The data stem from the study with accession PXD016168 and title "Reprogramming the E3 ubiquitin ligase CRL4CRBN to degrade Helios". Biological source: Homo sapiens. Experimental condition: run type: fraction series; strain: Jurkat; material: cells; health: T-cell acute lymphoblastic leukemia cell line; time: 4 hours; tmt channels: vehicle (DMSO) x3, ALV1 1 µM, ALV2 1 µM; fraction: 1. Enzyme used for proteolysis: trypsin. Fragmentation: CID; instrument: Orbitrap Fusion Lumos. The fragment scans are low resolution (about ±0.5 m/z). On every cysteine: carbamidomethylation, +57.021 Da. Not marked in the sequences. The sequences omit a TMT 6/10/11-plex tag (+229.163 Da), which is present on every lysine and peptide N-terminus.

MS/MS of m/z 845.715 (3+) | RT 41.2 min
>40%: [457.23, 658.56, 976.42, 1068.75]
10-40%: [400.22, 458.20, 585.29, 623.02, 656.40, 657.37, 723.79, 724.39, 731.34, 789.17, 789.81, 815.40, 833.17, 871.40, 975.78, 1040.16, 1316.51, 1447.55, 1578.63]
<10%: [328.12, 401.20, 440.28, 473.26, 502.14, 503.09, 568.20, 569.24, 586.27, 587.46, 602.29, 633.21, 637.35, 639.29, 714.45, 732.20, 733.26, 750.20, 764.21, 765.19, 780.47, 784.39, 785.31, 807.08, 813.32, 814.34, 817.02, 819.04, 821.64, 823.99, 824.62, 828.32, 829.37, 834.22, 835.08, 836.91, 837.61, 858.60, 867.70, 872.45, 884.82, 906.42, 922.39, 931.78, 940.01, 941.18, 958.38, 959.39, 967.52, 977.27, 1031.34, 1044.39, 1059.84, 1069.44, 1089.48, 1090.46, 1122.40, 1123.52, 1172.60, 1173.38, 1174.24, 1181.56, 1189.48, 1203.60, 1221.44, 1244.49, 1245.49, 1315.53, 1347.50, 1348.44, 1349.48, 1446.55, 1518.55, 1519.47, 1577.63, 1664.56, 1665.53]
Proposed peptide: QDEEPSEEAAMMSSQAQGPQR
Certainty: 0.99
PTMs: only the fixed ones
Calculated mass: 2534.1216 Da
Matched intensity: 55%
Protein: PHD finger protein 12 (PHF12, Q96QT6)
Location: 901-921
Species: Homo sapiens
Stretches of unproven order: Q1-D2, S6-E7, E8-A9, P19-R21
What each peak is:
658.56: b10++
457.23: y4
1068.75: b18++
975.78: b16++
585.29: y5
656.40: y6
623.02: b9++
723.79: b11++
731.34: b4
458.20: y4 iso1
1040.16: b17++
833.17: b13++
789.81: b12++
400.22: y3
871.40: y8
657.37: y6 iso1
1315.53: b10
586.27: y5 iso1
958.38: y9
1446.55: b11
784.39: y7
1244.49: b9
828.32: b5
959.39: y9 iso1
732.20: b4 iso1
1577.63: b12
1245.49: b9 iso1
440.28: y4-NH3
785.31: y7 iso1
602.29: b3
401.20: y3 iso1
1044.39: b7
473.26: b2